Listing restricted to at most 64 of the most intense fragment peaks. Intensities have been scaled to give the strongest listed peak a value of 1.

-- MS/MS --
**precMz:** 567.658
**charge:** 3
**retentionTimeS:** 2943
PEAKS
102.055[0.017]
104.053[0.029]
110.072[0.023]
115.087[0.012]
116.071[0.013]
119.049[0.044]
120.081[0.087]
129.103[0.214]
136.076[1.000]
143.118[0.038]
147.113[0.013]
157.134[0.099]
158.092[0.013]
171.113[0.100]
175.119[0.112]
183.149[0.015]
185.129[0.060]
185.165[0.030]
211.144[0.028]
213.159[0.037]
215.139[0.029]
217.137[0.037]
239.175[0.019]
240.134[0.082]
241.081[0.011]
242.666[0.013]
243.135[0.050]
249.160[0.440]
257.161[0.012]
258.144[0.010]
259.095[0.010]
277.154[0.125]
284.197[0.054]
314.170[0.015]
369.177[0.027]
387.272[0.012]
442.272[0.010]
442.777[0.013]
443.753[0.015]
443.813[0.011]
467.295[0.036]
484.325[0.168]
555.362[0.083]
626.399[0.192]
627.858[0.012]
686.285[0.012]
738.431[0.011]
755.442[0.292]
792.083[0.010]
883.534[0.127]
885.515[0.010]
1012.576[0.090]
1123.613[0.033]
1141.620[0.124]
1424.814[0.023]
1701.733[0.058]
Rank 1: YLVAIEEKEAAPLVR
Confidence in the match: very strong
Modified residues: none; Formula: C78H129N19O23; Bond coverage: 11 of 14; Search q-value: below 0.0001
Labelled peaks: 102.055 -> imm(E); 136.076 -> imm(Y); 143.118 -> internal VA-CO; 157.134 -> internal AI-CO; 158.092 -> y1-NH3; 171.113 -> internal VA; 175.119 -> y1; 183.149 -> internal PL-CO; 185.129 -> internal AI; 185.165 -> internal LV-CO; 211.144 -> internal PL; 213.159 -> internal LV; 215.139 -> internal IE-CO; 240.134 -> internal AAP; 241.081 -> internal EE-H2O; 242.666 -> y4++; 243.135 -> internal IE; 249.160 -> a2; 257.161 -> y2-NH3; 258.144 -> internal EK; 259.095 -> internal EE; 277.154 -> b2; 284.197 -> internal LVA; 314.170 -> internal AIE; 369.177 -> internal EAAP; 387.272 -> y3; 442.272 -> y8++; 467.295 -> y4-NH3; 484.325 -> y4; 555.362 -> y5; 626.399 -> y6; 627.858 -> y11++; 755.442 -> y7; 883.534 -> y8; 1012.576 -> y9; 1123.613 -> y10-H2O; 1141.620 -> y10; 1424.814 -> y13

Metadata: Sample conditions: material: cell pellet. Enzyme: trypsin. These spectra were measured on Q Exactive.